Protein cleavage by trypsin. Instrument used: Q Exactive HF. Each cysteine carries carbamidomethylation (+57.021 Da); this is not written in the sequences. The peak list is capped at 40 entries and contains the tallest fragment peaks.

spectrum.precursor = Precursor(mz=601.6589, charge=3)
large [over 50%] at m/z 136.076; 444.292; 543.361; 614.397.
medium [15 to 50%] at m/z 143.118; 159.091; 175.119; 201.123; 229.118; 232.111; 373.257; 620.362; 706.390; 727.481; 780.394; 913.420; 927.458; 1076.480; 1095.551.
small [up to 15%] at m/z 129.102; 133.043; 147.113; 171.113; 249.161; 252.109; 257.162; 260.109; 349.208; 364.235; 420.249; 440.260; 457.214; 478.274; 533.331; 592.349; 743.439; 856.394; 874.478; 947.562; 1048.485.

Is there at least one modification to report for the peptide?
No modification to report.

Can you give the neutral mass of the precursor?
With 1.00728 as the proton mass, (m/z − 1.00728) × 3 = 1801.955 Da.

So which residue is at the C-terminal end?
R, that is, arginine.

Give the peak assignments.
175.119: y1
373.257: y3
444.292: y4
543.361: y5
614.397: y6
727.481: y7
947.562: y9
260.109: b2
856.394: b7
913.420: b8
457.214: b8++
1076.480: b9
257.162: y2-NH3
133.043: a1
232.111: a2
1048.485: a9
143.118: int. AV-CO
171.113: int. AV
201.123: int. VE-CO
229.118: int. VE
136.076: Imm-Y

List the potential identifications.
CVDRPVEGYLAVAVVR
Conf.: almost certain, 99%

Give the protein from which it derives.
Lactotransferrin (LTF, P02788), residues 446 to 461.

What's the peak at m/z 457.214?
Peak at m/z 457.214, assigned b8++: the first 8 residues (CVDRPVEG), charge 2+.

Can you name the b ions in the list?
b2, b7, b8 and b9.